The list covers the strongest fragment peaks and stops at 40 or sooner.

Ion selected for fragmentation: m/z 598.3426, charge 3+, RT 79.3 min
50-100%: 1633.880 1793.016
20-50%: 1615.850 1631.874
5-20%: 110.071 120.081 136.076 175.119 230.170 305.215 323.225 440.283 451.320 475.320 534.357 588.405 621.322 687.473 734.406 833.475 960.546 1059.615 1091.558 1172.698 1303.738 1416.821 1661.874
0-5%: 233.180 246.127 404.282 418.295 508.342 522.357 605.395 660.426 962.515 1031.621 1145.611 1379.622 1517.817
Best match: [TMTpro]-GALREEVLMLMAR
Chance of being right: 0.99
Modified residues: a TMTpro tag on the N-terminus; Precursor mass error: +2.0 ppm; Observed mass: 1792.006 Da; Residues whose order the peaks leave open: G1-R4, M11-A12
Peak assignments: 1793.016 precursor; 1172.698 b8; 1303.738 b9; 175.119 y1; 1059.615 b7; 1416.821 b10; 1091.558 y9; 305.215 intact tag; 734.406 y6; 833.475 y7; 960.546 b6; 621.322 y5; 962.515 y8; 1031.621 a7

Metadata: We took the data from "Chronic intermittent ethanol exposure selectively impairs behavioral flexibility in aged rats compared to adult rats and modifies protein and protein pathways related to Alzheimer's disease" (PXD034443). Organism of origin: Rattus norvegicus. Proteins were cut into peptides with trypsin. Tandem mass spectra were obtained on Q Exactive HF.